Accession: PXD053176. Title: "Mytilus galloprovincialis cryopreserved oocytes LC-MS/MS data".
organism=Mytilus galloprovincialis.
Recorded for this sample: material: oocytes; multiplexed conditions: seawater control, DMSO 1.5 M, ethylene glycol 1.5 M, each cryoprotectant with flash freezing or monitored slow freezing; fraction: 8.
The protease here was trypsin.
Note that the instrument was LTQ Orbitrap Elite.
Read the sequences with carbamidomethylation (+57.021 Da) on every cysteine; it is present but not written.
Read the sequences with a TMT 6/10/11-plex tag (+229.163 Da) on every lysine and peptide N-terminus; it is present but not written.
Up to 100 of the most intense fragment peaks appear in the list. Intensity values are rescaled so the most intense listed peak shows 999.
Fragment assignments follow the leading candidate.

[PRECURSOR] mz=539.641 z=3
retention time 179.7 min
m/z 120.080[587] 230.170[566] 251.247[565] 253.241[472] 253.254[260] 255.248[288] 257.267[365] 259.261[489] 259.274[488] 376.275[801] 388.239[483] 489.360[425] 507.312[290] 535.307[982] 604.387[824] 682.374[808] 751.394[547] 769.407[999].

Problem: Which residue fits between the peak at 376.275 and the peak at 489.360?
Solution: Spacing 113.085 -> leucine or isoleucine (L/I), residue mass 113.084.

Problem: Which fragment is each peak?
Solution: y1 (376.275), y2 (489.360), y3 (604.387), b2 (388.239), b3 (535.307), b4 (682.374), b5 (769.407), b5-H2O (751.394), a3 (507.312), imm. F (120.080), intact tag (230.170)

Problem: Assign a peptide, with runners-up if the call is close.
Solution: ASFFSLMDLK (99%)